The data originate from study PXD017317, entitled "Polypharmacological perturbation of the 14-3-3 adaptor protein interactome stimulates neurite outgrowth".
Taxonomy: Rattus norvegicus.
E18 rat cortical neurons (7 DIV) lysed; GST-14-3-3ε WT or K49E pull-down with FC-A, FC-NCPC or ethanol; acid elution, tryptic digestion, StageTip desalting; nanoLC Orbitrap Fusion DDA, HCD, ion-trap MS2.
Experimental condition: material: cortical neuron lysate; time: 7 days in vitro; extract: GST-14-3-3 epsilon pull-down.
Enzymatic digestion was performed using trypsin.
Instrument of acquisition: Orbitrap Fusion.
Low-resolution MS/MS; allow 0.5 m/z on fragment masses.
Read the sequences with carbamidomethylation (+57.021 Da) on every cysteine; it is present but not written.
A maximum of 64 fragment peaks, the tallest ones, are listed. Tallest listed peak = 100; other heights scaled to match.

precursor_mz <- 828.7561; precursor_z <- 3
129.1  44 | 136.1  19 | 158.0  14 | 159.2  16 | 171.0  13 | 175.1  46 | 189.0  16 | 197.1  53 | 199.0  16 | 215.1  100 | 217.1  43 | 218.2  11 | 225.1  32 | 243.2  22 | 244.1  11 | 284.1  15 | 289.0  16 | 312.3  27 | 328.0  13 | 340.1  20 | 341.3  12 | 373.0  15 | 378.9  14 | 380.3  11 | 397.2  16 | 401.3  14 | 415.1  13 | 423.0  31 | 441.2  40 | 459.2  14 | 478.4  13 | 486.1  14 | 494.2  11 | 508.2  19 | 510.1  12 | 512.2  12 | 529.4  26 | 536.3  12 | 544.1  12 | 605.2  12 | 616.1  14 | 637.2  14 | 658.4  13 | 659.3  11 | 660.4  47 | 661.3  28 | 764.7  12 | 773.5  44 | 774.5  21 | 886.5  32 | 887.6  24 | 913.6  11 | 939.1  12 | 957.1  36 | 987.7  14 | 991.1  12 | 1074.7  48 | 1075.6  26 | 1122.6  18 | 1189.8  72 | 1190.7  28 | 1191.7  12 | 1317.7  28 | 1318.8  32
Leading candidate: ELDTLSEESYKDSTLIMQLLR, 99%
Mods: none
Chemical formula: C107H178N26O39S
Monoisotopic mass: 2483.2465 Da
Error: -0.0 ppm
Share of listed intensity explained: 48%
Bond coverage: 14 of 20
Peptide ends: one end was not made by the enzyme
Interpreted peaks:
  175.1 y1
  401.3 y3
  529.4 y4
  660.4 y5
  773.5 y6
  886.5 y7
  987.7 y8
  1074.7 y9
  1189.8 y10
  1317.7 y11
  913.6 y15++
  957.1 y16++
  243.2 b2
  459.2 b4
  340.1 b3-H2O
  441.2 b4-H2O
  215.1 a2
  136.1 immonium Y
  774.5 y6 isotope
  1075.6 y9 isotope
  1190.7 y10 isotope